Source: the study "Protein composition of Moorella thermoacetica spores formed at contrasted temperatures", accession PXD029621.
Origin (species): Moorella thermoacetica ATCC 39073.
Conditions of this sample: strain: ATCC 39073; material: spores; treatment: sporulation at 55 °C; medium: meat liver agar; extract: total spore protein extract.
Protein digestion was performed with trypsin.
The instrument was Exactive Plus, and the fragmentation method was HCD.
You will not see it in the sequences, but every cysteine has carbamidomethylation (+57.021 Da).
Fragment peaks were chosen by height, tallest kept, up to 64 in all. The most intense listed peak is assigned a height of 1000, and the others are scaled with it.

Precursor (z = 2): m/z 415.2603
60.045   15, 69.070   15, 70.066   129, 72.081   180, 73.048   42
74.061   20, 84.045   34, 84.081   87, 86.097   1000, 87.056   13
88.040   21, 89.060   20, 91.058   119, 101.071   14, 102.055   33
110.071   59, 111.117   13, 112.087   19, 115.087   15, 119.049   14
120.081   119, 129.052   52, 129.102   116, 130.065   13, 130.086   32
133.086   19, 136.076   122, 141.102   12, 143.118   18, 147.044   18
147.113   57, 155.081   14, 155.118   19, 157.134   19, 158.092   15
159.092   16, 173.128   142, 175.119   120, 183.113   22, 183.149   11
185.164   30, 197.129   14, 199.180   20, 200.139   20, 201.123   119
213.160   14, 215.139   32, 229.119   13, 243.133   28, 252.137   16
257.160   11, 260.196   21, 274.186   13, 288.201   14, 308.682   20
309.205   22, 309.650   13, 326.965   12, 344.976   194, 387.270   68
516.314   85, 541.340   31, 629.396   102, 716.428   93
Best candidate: LSLELVR
Chance of being right: 99%
Alternatives: nothing close
Chemical formula: C37H68N10O11 | Calculated mass: 828.5069 Da | Bond coverage: 6 of 6 | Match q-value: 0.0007 | Stretches of unproven order: none
Labelled peaks: immonium S = 60.045 | immonium V = 72.081 | immonium E-H2O = 84.045 | immonium L/I = 86.097 | immonium E = 102.055 | immonium R-NH3 = 112.087 | y1-NH3 = 158.092 | a2 = 173.128 | y1 = 175.119 | b2-H2O = 183.113 | int. LV-CO = 185.164 | b2 = 201.123 | int. LV = 213.160 | int. LE-CO = 215.139 | int. LE = 243.133 | y2-NH3 = 257.160 | y2 = 274.186 | y3 = 387.270 | y4 = 516.314 | y5 = 629.396 | y6 = 716.428